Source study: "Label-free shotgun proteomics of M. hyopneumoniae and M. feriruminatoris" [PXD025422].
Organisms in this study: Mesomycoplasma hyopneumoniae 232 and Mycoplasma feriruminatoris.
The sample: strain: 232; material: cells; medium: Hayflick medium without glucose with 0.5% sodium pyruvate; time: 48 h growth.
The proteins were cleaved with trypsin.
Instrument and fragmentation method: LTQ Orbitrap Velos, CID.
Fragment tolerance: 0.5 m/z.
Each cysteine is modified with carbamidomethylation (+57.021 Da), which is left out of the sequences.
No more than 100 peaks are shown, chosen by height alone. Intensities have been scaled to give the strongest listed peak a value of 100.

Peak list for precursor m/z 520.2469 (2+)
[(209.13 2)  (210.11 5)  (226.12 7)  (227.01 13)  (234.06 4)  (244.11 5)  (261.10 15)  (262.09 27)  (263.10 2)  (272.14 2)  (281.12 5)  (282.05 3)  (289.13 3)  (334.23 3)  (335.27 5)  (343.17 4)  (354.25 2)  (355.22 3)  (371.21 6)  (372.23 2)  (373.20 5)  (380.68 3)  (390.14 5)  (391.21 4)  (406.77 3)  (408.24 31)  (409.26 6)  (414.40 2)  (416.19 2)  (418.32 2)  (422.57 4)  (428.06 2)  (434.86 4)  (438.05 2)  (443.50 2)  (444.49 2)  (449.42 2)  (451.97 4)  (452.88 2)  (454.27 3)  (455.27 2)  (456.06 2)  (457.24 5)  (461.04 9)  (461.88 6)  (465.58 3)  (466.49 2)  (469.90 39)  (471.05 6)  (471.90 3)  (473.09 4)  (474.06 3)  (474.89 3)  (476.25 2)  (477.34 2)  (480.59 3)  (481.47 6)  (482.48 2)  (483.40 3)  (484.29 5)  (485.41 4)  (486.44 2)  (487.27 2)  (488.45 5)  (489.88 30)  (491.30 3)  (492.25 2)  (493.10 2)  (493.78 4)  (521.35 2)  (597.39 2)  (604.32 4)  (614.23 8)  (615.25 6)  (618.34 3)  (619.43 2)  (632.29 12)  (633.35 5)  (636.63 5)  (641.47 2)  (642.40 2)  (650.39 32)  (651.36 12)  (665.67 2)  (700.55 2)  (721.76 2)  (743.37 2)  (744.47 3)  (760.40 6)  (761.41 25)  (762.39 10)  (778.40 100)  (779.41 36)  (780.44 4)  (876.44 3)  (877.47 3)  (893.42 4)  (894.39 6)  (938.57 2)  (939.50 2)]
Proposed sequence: TCQELFNK (very high)
Calculated monoisotopic mass: 1038.4804 Da
Intensity explained: 48%
Bonds covered: 6 of 7
Measured neutral mass: 1038.479 Da
Annotation: 234.06 a2; 261.10 y2; 262.09 b2; 373.20 b3-NH3; 408.24 y3; 409.26 y3 13C; 469.90 y7^2+; 614.23 b5-H2O; 632.29 b5; 650.39 y5; 651.36 y5 13C; 760.40 y6-H2O; 761.41 y6-NH3 or b6-H2O; 778.40 y6; 876.44 b7-NH3; 893.42 b7